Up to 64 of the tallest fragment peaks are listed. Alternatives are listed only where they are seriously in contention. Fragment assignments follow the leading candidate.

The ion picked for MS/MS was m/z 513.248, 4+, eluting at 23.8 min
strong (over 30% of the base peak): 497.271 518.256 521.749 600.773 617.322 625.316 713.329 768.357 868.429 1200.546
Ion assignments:
y_4 518.256
y_9^2 521.749
y_11^2 600.773
y_5 617.322
b_5 625.316
y_13^2 713.329
y_14-H2O^2 768.357
y_8 868.429
y_11 1200.546
Possible peptides:
#1 VM(+15.99)IHQPQTGC(+71.04)GGHVEDVR (0.30)
#2 VMIH(+15.99)QPQTGC(+71.04)GGHVEDVR (0.10)
Observed mass: 2048.963 Da

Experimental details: Sample organism: Arabidopsis thaliana. The sample: strain: Col-0; time: 2.5 weeks growth; medium: soil, 16 hour photoperiod. Proteins were digested with trypsin. These spectra were measured on Q Exactive.